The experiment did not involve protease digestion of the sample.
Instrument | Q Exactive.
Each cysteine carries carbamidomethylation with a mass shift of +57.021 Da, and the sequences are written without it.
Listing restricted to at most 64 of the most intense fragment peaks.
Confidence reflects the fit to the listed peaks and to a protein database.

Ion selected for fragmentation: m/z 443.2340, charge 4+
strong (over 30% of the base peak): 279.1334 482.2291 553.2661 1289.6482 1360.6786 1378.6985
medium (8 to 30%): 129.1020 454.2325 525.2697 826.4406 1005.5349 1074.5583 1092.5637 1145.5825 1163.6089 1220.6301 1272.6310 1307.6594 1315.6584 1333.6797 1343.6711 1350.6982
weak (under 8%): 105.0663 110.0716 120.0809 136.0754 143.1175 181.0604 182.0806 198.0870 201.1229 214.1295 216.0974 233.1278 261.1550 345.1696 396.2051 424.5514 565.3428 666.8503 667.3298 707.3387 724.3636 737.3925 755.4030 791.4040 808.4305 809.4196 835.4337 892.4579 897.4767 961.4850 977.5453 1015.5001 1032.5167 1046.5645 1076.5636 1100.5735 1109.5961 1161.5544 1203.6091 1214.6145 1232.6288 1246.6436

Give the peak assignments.
182.0806 = y1 +Y, 279.1334 = y2 +P, 214.1295 = b2 +GR, 345.1696 = b3 +M, 482.2291 = b4 +H, 553.2661 = b5 +A, 707.3387 = b7 +PG, 835.4337 = b8 +K, 892.4579 = b9 +G, 1005.5349 = b10 +L, 1092.5637 = b11 +S, 1220.6301 = b12 +Q, 1307.6594 = b13 +S, 1378.6985 = b14 +A, 1074.5583 = b11-18, 1203.6091 = b12-17, 1289.6482 = b13-18, 1360.6786 = b14-18, 737.3925 = b15-18(2+), 454.2325 = a4, 525.2697 = a5, 977.5453 = a10, 1350.6982 = a14, 198.0870 = internal SQ-18, 201.1229 = internal LS, 216.0974 = internal SQ, 110.0716 = immonium H, 136.0754 = immonium Y

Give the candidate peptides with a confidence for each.
GRMHAPGKGLSQSALPY (prob. 99%)